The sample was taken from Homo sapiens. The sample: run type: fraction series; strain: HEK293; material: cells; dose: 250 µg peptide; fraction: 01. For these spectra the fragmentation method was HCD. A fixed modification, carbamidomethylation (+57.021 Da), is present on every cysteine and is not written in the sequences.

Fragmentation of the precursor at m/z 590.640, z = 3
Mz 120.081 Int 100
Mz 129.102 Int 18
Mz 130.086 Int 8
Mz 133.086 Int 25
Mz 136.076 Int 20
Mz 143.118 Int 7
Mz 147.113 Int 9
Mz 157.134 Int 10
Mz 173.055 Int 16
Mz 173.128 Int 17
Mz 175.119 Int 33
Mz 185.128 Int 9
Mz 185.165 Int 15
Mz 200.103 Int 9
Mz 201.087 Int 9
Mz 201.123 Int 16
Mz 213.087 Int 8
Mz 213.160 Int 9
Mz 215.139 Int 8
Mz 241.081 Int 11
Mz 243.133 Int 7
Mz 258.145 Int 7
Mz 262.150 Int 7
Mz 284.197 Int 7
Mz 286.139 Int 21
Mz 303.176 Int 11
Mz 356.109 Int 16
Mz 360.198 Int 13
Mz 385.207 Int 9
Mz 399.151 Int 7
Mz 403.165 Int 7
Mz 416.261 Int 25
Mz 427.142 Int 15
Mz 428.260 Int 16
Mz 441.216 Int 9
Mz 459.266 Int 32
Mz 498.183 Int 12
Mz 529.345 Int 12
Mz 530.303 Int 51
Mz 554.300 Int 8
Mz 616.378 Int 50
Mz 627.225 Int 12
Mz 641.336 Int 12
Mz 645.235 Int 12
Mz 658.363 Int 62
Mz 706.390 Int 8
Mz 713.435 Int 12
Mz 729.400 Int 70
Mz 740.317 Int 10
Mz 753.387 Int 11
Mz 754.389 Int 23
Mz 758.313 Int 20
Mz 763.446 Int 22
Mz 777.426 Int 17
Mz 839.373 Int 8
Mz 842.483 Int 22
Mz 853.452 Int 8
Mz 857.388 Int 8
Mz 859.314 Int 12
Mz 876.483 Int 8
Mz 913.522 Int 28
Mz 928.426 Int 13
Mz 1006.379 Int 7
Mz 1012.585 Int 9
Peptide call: EEDAAELVALAQAVNAR
Confidence: 0.99
Modified residues: none
Theoretical neutral mass: 1768.8955 Da
Matched intensity: 50%
Bond coverage: 10 of 16
From protein: Ubiquitin-like modifier-activating enzyme 1 (UBA1, P22314)
Measured neutral mass: 1768.898 Da
Fragment ions:
Mz 120.081 Int 100 <n/a>
Mz 129.102 Int 18 <n/a>
Mz 130.086 Int 8 <n/a>
Mz 133.086 Int 25 <n/a>
Mz 136.076 Int 20 <n/a>
Mz 143.118 Int 7 <n/a>
Mz 147.113 Int 9 <n/a>
Mz 157.134 Int 10 <int AL-28>
Mz 173.055 Int 16 <n/a>
Mz 173.128 Int 17 <n/a>
Mz 175.119 Int 33 <y1>
Mz 185.128 Int 9 <int AL>
Mz 185.165 Int 15 <int LV-28>
Mz 200.103 Int 9 <int AQ>
Mz 201.087 Int 9 <int AE>
Mz 201.123 Int 16 <n/a>
Mz 213.087 Int 8 <n/a>
Mz 213.160 Int 9 <int LV>
Mz 215.139 Int 8 <int EL-28>
Mz 241.081 Int 11 <b2-18>
Mz 243.133 Int 7 <int EL>
Mz 258.145 Int 7 <n/a>
Mz 262.150 Int 7 <n/a>
Mz 284.197 Int 7 <int LVA>
Mz 286.139 Int 21 <n/a>
Mz 303.176 Int 11 <n/a>
Mz 356.109 Int 16 <b3-18>
Mz 360.198 Int 13 <y3>
Mz 385.207 Int 9 <int AAEL>
Mz 399.151 Int 7 <n/a>
Mz 403.165 Int 7 <n/a>
Mz 416.261 Int 25 <n/a>
Mz 427.142 Int 15 <b4-18>
Mz 428.260 Int 16 <n/a>
Mz 441.216 Int 9 <n/a>
Mz 459.266 Int 32 <y4>
Mz 498.183 Int 12 <b5-18>
Mz 529.345 Int 12 <n/a>
Mz 530.303 Int 51 <y5>
Mz 554.300 Int 8 <n/a>
Mz 616.378 Int 50 <n/a>
Mz 627.225 Int 12 <b6-18>
Mz 641.336 Int 12 <y6-17>
Mz 645.235 Int 12 <b6>
Mz 658.363 Int 62 <y6>
Mz 706.390 Int 8 <n/a>
Mz 713.435 Int 12 <n/a>
Mz 729.400 Int 70 <y7>
Mz 740.317 Int 10 <n/a>
Mz 753.387 Int 11 <n/a>
Mz 754.389 Int 23 <n/a>
Mz 758.313 Int 20 <b7>
Mz 763.446 Int 22 <n/a>
Mz 777.426 Int 17 <n/a>
Mz 839.373 Int 8 <b8-18>
Mz 842.483 Int 22 <y8>
Mz 853.452 Int 8 <n/a>
Mz 857.388 Int 8 <b8>
Mz 859.314 Int 12 <n/a>
Mz 876.483 Int 8 <n/a>
Mz 913.522 Int 28 <y9>
Mz 928.426 Int 13 <b9>
Mz 1006.379 Int 7 <n/a>
Mz 1012.585 Int 9 <y10>